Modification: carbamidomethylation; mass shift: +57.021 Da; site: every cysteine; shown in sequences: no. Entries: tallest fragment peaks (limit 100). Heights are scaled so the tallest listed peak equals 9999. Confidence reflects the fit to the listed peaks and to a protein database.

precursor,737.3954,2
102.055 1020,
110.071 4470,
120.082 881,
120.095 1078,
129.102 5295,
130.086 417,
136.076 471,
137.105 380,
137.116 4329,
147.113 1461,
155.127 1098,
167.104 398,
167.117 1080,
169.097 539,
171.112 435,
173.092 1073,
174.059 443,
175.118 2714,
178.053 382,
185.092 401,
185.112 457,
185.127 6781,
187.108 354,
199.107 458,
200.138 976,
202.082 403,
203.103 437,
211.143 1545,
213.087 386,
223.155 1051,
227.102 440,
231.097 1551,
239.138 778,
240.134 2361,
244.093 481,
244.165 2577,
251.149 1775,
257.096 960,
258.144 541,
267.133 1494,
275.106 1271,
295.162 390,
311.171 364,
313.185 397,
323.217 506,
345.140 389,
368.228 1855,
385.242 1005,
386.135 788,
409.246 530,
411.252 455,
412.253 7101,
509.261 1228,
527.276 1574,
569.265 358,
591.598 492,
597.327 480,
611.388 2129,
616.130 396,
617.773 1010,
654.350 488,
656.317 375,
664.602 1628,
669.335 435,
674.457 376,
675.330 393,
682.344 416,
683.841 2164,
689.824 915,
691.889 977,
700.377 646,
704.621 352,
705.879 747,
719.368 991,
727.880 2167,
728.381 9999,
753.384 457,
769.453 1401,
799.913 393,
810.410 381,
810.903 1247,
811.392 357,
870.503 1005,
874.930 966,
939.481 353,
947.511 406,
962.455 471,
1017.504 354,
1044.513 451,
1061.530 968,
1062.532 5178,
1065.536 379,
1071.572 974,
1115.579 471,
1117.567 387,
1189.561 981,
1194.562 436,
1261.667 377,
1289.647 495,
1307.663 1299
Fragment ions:
y1 185.13
y2 313.19
y3 412.25
y4 527.28
y5 656.32
y8 1065.54
y10 1307.66
y10²⁺ 654.35
b3 409.25
b4 569.27
b7 947.51
b8 1062.53
b10 1289.65
y1-H2O 167.12
y4-H2O 509.26
b8-H2O 1044.51
a10 1261.67
precursor-H2O²⁺ 728.38
imm E 102.06
Best hit: R(+10)LECLK(+8)EDVQR(+10) [0.99]
Formula: C41[13C]18H104N10[15N]10O20S | Calculated mass: 1472.7764 Da | Matched intensity: 33% | Bond coverage: 8 of 10 | Taxon: Homo sapiens | Precursor neutral mass: 1472.776 Da | Residues whose order the peaks leave open: L2-E3, L5-K6

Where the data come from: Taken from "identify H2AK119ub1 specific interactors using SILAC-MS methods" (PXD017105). The sample is from Homo sapiens. Digestion protease: trypsin. Measured on Q Exactive (HCD).